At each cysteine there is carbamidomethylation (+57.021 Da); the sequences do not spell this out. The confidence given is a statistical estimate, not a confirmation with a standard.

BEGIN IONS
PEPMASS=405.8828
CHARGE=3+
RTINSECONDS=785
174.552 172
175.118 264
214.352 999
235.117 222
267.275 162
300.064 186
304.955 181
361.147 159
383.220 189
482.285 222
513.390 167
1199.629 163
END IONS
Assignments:
y1 +R	175.118
y3 +HA	383.220
y4 +V	482.285
b2 +HP	235.117
First choice: HPGGASVQVHAR
Est. probability: 90%
Molecular formula: C51H82N20O15; Error: -0.2 ppm; Share of listed intensity explained: 29%; Cleavages seen: 4 of 11; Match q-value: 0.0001

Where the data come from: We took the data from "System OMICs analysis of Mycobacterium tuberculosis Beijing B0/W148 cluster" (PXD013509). Material from Mycobacterium tuberculosis was analysed. Sample details: material: cells; medium: Middlebrook 7H9 with OADC; extract: whole-cell lysate, in-gel trypsin digest. Proteins were subjected to digestion with trypsin. Note that the instrument was Q Exactive.